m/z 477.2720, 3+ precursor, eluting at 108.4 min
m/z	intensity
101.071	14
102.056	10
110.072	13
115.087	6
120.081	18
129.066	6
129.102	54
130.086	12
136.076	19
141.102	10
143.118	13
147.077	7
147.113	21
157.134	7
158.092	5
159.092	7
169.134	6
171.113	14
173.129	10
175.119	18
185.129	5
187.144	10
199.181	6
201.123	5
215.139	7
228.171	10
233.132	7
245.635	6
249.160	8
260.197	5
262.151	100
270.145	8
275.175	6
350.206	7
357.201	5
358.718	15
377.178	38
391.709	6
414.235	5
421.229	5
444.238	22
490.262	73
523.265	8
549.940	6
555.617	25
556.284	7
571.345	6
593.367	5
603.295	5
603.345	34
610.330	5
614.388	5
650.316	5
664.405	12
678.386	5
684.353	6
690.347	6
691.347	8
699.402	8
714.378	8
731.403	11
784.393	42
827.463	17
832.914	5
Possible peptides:
* VKTLEQQIIDSR, probability 0.99
Modified residues: none | Chemical formula: C61H108N18O21 | Backbone bonds with an ion: 8 of 11 | Precursor neutral mass: 1428.794 Da | Residues whose order the peaks leave open: V1-K2, T3-E5
Annotated peaks: 101.071 imm. Q, 102.056 imm. E, 158.092 y1-NH3, 175.119 y1, 187.144 int. TL-CO, 215.139 int. TL, 228.171 b2, 245.635 y4^2, 262.151 y2, 350.206 b6^2, 357.201 y6-H2O^2, 377.178 y3, 414.235 b7^2, 421.229 y7-H2O^2, 490.262 y4, 571.345 b5, 603.345 y5, 699.402 b6, 714.378 y6-NH3, 731.403 y6, 827.463 b7

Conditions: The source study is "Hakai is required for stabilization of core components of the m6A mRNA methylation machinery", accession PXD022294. Sample species: Drosophila melanogaster. Sample details: strain: S2R+; material: cells; genotype: control knockdown (lacZ dsRNA). Digestion was done with trypsin. These are HCD spectra acquired on Q Exactive Plus.